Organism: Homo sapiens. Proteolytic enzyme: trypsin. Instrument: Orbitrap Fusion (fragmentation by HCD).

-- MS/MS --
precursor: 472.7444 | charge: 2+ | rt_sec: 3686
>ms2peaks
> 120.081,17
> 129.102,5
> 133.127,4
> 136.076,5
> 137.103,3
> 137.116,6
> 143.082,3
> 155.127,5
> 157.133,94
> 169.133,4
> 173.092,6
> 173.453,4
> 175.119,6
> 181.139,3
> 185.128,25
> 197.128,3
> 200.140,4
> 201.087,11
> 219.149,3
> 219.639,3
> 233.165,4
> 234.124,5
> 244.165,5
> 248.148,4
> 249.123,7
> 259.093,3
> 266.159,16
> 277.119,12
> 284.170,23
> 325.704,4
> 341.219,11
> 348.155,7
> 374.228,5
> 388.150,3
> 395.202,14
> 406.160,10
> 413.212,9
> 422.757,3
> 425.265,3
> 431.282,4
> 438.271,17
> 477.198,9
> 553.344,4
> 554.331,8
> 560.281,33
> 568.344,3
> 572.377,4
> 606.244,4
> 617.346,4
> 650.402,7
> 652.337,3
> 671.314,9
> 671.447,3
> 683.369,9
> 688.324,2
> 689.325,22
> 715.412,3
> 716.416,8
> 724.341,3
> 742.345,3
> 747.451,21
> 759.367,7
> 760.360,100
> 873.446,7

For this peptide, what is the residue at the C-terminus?
Lysine (K).

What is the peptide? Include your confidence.
- ALAEFEEK[Label:13C(6)15N(2)] (0.99)

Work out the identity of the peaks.
155.127 [y1]; 284.170 [y2]; 413.212 [y3]; 560.281 [y4]; 689.325 [y5]; 760.360 [y6]; 873.446 [y7]; 185.128 [b2]; 137.116 [y1-H2O]; 266.159 [y2-H2O]; 395.202 [y3-H2O]; 671.314 [y5-H2O]; 742.345 [y6-H2O]; 157.133 [a2]; 173.092 [int(AE-CO)]; 201.087 [int(AE)]; 249.123 [int(EF-CO)]; 259.093 [int(EE)]; 277.119 [int(EF)]; 348.155 [int(AEF)]; 388.150 [int(EFE-H2O)]; 406.160 [int(EFE)]; 477.198 [int(AEFE)]; 120.081 [imm. F]

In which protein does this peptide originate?
Protein FAM133A (FAM133A, Q8N9E0), residues 57 to 64; it is shared, with other genes numbering 1.

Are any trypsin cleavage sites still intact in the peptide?
Count: 0.

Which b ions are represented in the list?
b2.